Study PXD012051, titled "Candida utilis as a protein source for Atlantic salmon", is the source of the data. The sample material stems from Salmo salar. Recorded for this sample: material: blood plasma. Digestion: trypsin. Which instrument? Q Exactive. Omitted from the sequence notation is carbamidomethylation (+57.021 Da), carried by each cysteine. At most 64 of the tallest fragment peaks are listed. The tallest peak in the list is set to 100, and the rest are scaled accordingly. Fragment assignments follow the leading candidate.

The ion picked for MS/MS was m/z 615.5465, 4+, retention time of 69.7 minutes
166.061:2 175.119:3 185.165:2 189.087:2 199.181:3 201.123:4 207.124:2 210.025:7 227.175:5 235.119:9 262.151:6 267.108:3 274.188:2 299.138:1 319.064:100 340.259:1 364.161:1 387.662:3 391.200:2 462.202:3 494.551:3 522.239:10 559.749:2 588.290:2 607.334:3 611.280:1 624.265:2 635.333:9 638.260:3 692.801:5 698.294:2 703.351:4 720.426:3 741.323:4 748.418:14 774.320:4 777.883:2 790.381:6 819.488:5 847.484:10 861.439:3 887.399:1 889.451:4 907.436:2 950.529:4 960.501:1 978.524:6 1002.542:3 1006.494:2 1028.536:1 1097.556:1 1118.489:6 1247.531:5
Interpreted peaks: y1 (175.119); y2 (262.151); y4 (522.239); y6 (774.320); y6++ (387.662); y7 (887.399); y10 (1118.489); y10++ (559.749); y11 (1247.531); y11++ (624.265); y12++ (692.801); y12+++ (462.202); y13++ (741.323); y13+++ (494.551); b5 (635.333); b6 (748.418); b7 (847.484); b8 (978.524); b14-H2O++ (777.883); a5 (607.334); a6 (720.426); a7 (819.488); a8 (950.529); internal PHE (364.161)
Best hit: RAYMLLVMPHEGSSLHDMESR, 99%
Mods: none; Mass error: +0.5 ppm; Bonds covered: 12 of 20; Taxon: Salmo salar; Order not shown by the fragments: R1-L5, G12-S14, H16-D17, M18-E19